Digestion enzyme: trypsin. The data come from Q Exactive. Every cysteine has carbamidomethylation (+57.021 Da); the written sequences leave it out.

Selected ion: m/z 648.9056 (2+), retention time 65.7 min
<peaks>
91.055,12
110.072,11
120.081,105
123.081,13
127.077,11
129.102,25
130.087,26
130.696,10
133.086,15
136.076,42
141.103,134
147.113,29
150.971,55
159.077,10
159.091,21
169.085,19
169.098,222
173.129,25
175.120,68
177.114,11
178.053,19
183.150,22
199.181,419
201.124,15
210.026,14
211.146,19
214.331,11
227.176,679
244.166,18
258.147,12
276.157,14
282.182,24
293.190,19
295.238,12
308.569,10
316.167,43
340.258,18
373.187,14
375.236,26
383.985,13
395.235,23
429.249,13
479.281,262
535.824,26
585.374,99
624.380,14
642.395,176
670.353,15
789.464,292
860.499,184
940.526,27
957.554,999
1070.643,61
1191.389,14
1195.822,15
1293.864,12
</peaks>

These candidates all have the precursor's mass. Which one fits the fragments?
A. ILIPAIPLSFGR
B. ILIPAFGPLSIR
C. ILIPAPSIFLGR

Answer: B
Matched b and y ions: 10 for A, 13 for B and 10 for C.

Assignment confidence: confident
Ion assignments: immonium F (120.08) | int. PA-CO (141.10) | int. PA (169.10) | int. LS-CO (173.13) | y1 (175.12) | int. IP-CO (183.15) | a2 (199.18) | int. LS (201.12) | int. IP (211.15) | b2 (227.18) | int. IPA (282.18) | int. PAF (316.17) | b3 (340.26) | int. PAFG (373.19) | y3 (375.24) | y7²⁺ (395.24) | int. IPAF (429.25) | y9²⁺ (479.28) | y10²⁺ (535.82) | y5 (585.37) | y6-H2O (624.38) | y6 (642.40) | y7 (789.46) | y8 (860.50) | y9-NH3 (940.53) | y9 (957.55) | y10 (1070.64)